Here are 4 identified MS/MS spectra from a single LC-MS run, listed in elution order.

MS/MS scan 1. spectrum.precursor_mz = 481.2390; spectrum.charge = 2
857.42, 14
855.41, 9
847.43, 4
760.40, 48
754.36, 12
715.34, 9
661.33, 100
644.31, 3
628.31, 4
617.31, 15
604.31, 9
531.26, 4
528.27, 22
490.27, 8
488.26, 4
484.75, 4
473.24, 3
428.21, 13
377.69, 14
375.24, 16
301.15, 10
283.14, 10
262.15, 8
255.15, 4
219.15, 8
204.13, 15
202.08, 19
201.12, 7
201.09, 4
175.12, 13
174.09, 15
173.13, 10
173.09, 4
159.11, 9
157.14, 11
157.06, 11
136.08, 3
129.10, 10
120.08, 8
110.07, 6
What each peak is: y1 = 175.12; y2 = 262.15; y3 = 375.24; y4 = 490.27; y5 = 604.31; y6 = 661.33; y7 = 760.40; y8 = 847.43; b2 = 202.08; b3 = 301.15; y4-17 = 473.24; y6-17 = 644.31; b3-18 = 283.14; a2 = 174.09; int LS-28 = 173.13; int LS = 201.12
Peptide: NSVGNDLSR
How sure: 99%
Competing matches: none found
Modified residues: none; Precursor mass error: +1.0 ppm

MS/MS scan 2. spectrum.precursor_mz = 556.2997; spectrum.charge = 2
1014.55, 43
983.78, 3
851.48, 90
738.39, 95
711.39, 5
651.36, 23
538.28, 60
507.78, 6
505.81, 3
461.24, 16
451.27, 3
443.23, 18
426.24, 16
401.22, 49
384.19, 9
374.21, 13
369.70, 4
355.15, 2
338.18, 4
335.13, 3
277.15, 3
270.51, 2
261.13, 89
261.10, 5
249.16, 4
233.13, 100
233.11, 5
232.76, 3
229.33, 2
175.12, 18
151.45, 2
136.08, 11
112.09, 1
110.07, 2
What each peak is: y1 = 175.12; y3 = 401.22; y4 = 538.28; y5 = 651.36; y6 = 738.39; y6^2 = 369.70; y7 = 851.48; y7^2 = 426.24; y8 = 1014.55; y8^2 = 507.78; b2 = 261.13; b3 = 374.21; b4 = 461.24; b6 = 711.39; y3-17 = 384.19; b4-18 = 443.23; a2 = 233.13; int YI-28 = 249.16; int YI = 277.15; int SIH = 338.18; int ISIH = 451.27; immonium H = 110.07; immonium R-17 = 112.09; immonium Y = 136.08
Peptide: PYISIHPER
How sure: 99%
Competing matches: none found
Modified residues: none; Precursor mass error: +2.4 ppm

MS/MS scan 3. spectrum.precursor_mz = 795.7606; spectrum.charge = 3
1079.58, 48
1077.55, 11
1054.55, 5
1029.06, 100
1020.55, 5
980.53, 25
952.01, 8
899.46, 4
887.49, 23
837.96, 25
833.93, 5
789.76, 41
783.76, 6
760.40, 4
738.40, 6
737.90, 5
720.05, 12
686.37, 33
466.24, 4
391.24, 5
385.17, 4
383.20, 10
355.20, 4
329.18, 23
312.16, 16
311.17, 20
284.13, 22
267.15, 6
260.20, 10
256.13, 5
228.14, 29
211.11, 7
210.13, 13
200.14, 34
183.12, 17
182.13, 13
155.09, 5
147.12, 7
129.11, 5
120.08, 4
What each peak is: y2 = 260.20; y3 = 391.24; y10 = 1077.55; y13^2 = 737.90; y15^2 = 837.96; y16^2 = 887.49; y17^2 = 952.01; y18^2 = 980.53; y19^2 = 1029.06; y19^3 = 686.37; y20^2 = 1079.58; y20^3 = 720.05; b2 = 228.14; b3 = 329.18; y19-17^2 = 1020.55; b2-17 = 211.11; b3-18 = 311.17; b5-17 = 466.24; b20-18^2 = 1054.55; parent-18^3 = 789.76; int TPG = 256.13; int PGE = 284.13; int PGEV = 383.20; int TPGE = 385.17; y13^2 iso1 = 738.40
Peptide: QVTPGEVSIQLRPGAEANFMLK
How sure: 90%
Competing matches: none found
Modified residues: none; Precursor mass error: +3.2 ppm

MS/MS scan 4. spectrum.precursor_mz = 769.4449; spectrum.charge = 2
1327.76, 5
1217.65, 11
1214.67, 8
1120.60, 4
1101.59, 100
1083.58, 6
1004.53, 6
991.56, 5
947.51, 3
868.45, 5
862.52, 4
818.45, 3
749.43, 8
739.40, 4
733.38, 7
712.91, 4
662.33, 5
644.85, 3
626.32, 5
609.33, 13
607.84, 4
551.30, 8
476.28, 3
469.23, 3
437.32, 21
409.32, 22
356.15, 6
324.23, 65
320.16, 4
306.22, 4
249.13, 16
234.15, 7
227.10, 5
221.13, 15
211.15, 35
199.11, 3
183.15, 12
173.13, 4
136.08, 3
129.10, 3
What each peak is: y2 = 234.15; y4 = 476.28; y7 = 733.38; y9 = 947.51; y10 = 1004.53; y11 = 1101.59; y11^2 = 551.30; y12 = 1214.67; y12^2 = 607.84; y13 = 1327.76; y14^2 = 712.91; b2 = 211.15; b3 = 324.23; b4 = 437.32; y1-18 = 129.10; y11-18 = 1083.58; b3-18 = 306.22; a2 = 183.15; a4 = 409.32
Peptide: LPLLPGTIAGEIESK
How sure: 99%
Competing matches: none found
Modified residues: none; Precursor mass error: -0.7 ppm

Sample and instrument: organism=Homo sapiens. Ions fragmented via HCD.